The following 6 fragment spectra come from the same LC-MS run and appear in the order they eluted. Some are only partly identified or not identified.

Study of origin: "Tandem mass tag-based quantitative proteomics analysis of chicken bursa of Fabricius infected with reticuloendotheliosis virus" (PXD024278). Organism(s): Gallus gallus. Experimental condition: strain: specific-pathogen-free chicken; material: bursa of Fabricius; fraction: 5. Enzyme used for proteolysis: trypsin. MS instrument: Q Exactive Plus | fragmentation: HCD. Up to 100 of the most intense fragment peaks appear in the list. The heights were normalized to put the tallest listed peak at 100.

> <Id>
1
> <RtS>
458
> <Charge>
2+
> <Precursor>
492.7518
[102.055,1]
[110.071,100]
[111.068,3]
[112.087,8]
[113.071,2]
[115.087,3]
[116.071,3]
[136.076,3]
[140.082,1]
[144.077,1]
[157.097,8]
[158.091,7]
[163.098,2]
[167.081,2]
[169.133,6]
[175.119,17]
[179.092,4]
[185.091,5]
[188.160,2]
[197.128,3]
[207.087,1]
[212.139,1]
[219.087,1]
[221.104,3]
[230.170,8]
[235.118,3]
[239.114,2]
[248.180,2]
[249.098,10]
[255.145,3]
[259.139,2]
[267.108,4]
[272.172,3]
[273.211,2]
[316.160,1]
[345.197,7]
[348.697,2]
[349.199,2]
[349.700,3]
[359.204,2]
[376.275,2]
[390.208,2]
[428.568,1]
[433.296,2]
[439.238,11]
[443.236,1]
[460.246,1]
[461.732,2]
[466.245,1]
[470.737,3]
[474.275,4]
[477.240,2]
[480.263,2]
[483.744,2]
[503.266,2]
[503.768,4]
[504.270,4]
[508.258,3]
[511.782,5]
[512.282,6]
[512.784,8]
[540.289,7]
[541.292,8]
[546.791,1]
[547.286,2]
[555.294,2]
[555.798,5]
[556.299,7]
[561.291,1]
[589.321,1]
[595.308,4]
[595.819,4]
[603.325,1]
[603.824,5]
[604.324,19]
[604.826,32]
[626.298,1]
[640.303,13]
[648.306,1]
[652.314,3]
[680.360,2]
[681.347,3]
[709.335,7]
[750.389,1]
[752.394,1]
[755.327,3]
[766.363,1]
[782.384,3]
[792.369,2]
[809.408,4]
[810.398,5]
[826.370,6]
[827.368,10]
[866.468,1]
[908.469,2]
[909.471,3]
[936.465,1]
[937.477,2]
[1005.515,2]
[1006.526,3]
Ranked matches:
#1 [TMT6plex]-DYSGGTR 95%
Backbone bonds with an ion: 6 of 6
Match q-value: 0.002
Source protein: Golgin subfamily A member 7 (GOLGA7, Q5ZLC9)
Precursor neutral mass: 983.489 Da
Marked peaks:
- imm. R-NH3, 112.087
- imm. Y, 136.076
- y1-NH3, 158.091
- y1, 175.119
- tag ion, 230.170
- y2-NH3, 259.139
- y3-NH3, 316.160
- b1, 345.197
- y4, 390.208
- y5, 477.240
- a2, 480.263
- prec-H2O^2, 483.744
- b2, 508.258
- y6, 640.303
- b4, 652.314
- b5, 709.335
- b6-H2O, 792.369

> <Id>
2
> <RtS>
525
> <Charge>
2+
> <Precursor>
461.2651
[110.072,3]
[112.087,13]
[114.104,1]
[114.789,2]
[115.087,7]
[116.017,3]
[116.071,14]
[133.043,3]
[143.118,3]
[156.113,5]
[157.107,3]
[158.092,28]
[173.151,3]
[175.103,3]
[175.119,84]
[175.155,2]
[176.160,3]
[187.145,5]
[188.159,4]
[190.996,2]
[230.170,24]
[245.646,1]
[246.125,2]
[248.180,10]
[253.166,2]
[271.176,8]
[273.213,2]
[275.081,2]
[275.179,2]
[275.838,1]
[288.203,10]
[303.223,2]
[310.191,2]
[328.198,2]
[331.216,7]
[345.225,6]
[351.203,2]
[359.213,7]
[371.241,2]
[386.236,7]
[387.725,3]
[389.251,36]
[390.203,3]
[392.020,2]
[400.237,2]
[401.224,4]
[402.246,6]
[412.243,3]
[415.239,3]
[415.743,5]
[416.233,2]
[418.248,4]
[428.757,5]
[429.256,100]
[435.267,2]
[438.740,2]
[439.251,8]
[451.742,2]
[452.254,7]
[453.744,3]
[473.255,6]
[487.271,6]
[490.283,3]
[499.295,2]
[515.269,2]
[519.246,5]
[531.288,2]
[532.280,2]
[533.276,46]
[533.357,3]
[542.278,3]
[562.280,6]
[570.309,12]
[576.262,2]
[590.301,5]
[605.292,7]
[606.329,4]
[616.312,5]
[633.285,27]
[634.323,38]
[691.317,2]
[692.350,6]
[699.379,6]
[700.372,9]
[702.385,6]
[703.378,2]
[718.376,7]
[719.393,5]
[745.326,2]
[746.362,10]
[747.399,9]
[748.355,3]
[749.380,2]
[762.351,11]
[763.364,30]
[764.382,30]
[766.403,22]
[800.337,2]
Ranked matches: no confident match
Precursor neutral mass: 920.516 Da

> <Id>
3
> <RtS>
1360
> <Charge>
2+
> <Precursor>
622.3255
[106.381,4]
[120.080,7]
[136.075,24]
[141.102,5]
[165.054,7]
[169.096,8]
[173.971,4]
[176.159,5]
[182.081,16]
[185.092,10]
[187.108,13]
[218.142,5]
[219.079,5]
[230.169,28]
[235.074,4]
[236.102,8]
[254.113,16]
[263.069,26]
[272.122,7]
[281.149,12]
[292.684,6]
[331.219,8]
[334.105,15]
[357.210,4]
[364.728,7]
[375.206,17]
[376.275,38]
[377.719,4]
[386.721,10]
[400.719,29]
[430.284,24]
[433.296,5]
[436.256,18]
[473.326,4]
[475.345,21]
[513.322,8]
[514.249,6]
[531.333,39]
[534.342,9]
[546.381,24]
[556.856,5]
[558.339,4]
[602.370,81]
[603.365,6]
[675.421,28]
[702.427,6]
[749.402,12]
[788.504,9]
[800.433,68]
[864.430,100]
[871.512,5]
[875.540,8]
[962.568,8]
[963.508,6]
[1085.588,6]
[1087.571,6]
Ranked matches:
#1 [TMT6plex]-TM[Oxidation]DM[Oxidation]AGK[TMT6plex] 30%
Precursor neutral mass: 1242.636 Da
Marked peaks:
- tag ion, 230.169
- b1, 331.219
- y1, 376.275
- y2, 433.296

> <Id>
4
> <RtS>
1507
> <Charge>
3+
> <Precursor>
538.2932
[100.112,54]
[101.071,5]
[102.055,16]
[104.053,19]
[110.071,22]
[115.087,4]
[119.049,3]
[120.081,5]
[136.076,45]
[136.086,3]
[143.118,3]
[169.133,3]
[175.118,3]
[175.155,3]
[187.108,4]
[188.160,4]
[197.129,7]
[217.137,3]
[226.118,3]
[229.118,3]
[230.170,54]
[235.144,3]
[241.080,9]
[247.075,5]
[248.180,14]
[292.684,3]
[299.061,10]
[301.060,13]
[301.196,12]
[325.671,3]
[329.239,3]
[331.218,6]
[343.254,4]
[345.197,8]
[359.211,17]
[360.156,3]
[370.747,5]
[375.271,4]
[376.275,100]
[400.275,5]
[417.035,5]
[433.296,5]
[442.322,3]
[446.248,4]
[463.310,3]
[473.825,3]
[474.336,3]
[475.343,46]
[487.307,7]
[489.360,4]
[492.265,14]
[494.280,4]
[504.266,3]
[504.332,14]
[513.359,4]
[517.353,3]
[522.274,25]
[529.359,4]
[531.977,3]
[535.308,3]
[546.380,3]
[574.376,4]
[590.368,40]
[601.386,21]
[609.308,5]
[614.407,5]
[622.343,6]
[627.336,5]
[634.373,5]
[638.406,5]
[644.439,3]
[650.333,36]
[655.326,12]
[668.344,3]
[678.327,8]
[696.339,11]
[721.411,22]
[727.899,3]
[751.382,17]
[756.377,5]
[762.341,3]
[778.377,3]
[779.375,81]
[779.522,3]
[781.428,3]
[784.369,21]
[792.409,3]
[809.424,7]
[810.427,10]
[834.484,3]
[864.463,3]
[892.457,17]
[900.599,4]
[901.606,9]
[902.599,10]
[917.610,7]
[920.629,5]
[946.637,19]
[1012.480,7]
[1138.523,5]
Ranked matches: none found
Precursor neutral mass: 1611.858 Da

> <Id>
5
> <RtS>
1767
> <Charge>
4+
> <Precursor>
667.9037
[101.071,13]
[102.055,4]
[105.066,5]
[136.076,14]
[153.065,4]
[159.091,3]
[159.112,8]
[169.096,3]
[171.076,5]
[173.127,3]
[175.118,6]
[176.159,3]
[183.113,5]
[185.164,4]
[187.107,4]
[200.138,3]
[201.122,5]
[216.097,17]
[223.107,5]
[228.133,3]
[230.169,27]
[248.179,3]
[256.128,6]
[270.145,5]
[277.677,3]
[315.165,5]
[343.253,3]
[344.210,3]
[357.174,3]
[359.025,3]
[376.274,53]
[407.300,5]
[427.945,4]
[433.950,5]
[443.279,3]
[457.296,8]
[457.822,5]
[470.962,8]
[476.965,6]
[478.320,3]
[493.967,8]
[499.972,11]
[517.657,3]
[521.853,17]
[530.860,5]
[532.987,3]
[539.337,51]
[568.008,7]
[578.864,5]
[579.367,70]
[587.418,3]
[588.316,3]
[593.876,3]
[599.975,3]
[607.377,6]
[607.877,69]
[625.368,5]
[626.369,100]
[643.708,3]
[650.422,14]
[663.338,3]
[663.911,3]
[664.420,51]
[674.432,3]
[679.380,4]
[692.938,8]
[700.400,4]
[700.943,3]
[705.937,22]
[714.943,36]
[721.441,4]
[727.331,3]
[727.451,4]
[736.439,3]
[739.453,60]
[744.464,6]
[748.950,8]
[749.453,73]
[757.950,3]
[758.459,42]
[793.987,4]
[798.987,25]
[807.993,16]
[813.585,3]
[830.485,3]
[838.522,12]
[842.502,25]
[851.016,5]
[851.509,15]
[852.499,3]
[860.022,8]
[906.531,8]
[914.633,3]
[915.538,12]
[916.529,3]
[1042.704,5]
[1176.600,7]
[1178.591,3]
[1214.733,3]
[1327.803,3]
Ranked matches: unassigned
Precursor neutral mass: 2667.586 Da

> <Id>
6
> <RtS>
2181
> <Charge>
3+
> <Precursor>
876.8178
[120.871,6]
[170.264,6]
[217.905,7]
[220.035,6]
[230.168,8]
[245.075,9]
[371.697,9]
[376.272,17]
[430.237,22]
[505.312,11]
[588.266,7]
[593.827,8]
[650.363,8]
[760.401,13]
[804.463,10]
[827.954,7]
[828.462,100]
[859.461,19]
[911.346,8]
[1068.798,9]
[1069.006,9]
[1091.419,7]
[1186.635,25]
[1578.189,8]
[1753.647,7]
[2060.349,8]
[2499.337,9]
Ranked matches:
#1 [TMT6plex]-DVTTNVLDELLPIQEDVEK[TMT6plex] 90%
Backbone bonds with an ion: 6 of 18
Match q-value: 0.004
Source protein: Laminin subunit alpha 3 (LAMA3, A0A8V0XIV7)
Precursor neutral mass: 2627.432 Da
Marked peaks:
- tag ion, 230.168
- y1, 376.272
- y2, 505.312
- y8^2, 593.827
- y9^2, 650.363
- b5, 760.401
- b6, 859.461
- y8, 1186.635